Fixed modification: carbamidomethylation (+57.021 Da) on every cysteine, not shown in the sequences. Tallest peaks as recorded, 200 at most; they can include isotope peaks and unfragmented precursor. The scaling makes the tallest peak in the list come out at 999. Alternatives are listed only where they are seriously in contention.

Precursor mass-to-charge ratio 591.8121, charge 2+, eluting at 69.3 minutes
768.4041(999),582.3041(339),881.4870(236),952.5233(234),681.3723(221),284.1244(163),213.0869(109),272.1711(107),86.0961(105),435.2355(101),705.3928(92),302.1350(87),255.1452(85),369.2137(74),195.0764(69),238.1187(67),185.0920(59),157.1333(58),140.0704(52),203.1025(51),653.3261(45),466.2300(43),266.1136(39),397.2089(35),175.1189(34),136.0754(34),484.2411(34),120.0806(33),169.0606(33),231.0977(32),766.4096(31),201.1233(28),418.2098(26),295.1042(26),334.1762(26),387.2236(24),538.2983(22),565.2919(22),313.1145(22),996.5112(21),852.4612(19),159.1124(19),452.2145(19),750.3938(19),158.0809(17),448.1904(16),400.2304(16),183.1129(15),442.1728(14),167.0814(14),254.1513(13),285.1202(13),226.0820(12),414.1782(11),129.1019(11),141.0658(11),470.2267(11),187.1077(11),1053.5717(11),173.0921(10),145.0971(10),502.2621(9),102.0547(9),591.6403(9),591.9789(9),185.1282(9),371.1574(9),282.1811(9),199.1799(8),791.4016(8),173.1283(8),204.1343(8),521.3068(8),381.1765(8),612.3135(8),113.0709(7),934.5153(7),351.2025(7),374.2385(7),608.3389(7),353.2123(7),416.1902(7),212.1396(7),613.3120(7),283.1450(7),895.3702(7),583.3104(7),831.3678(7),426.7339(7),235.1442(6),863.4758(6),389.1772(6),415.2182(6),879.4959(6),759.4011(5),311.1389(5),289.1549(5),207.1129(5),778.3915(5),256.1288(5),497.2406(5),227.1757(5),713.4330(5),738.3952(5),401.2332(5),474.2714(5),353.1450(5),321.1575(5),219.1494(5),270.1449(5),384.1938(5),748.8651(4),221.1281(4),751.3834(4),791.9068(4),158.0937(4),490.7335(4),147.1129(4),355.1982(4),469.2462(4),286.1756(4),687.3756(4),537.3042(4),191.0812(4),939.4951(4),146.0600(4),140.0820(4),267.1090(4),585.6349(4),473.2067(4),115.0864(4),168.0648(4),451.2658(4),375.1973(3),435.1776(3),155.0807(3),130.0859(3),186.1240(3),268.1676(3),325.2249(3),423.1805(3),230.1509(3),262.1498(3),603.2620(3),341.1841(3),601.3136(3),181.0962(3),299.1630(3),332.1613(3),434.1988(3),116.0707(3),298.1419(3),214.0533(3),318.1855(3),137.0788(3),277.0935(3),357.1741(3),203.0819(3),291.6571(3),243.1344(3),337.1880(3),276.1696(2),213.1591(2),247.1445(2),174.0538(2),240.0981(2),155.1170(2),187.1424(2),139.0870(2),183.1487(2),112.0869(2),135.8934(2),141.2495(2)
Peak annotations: y6+ at 768.4041 | y4+ at 582.3041 | y7+ at 881.4870 | y8+ at 952.5233 | y5+ at 681.3723 | b3-H2O+ at 284.1244 | b2-H2O+ at 213.0869 | y2+ at 272.1711 | imm(L/I) at 86.0961 | y3+ at 435.2355 | b3+ at 302.1350 | y2-NH3+ at 255.1452 | int(AI-CO) at 157.1333 | a2+ at 203.1025 | b4-H2O+ at 397.2089 | y1+ at 175.1189 | imm(Y) at 136.0754 | b5-H2O+ at 484.2411 | imm(F) at 120.0806 | b2+ at 231.0977 | int(IS) at 201.1233 | y3-NH3+ at 418.2098 | int(SVF) at 334.1762 | a4+ at 387.2236 | int(SV-CO) at 159.1124 | y6-H2O+ at 750.3938 | int(IS-H2O) at 183.1129 | int(SV) at 187.1077 | y9+ at 1053.5717 | int(TA) at 173.0921 | int(TA-CO) at 145.0971 | a1+ at 102.0547 | int(AI) at 185.1282 | int(IS-CO) at 173.1283 | y8-H2O+ at 934.5153 | int(FY-CO) at 283.1450 | y4+ iso1 at 583.3104 | y7-H2O+ at 863.4758 | b4+ at 415.2182 | int(FY) at 311.1389 | int(SVFY) at 497.2406 | int(VF-CO) at 219.1494 | y6-NH3+ at 751.3834 | y1-NH3+ at 158.0937 | int(TAI) at 286.1756 | int(TA-H2O) at 155.0807 | int(TAI-H2O) at 268.1676 | b6+ at 601.3136 | imm(Y) iso1 at 137.0788 | int(VF) at 247.1445 | imm(R-NH3) at 112.0869
First choice: ETAISVFYPR 99%
Formula: C55H83N13O16
Explained intensity: 72%
Bonds covered: 9 of 9
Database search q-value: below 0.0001
Protein match: ATP-dependent zinc metalloprotease FTSH 12 (KIW84_044279, A0A9D4XHG0)
Taxon: Pisum sativum
Order not shown by the fragments: none

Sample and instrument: Taxon: Lathyrus oleraceus. The study asks how lipids move from the chloroplast envelope to the thylakoid membrane, testing for direct membrane contacts. Pea chloroplast membranes were split into inner envelope and thylakoid fractions and then separated on continuous sucrose gradients. Serial gradient fractions were profiled by proteomics to find proteins enriched in an intermediate-density membrane population. Pea chloroplasts were lysed, and membranes were separated on discontinuous then continuous sucrose gradients. Fractions were TCA-precipitated, gel-loaded and digested in-gel with trypsin. Peptides were run by nano-LC-MS/MS on a CSH C18 column with an Orbitrap Eclipse and searched with Mascot. Protein digestion was performed with trypsin. For these measurements the instrument was Orbitrap Eclipse.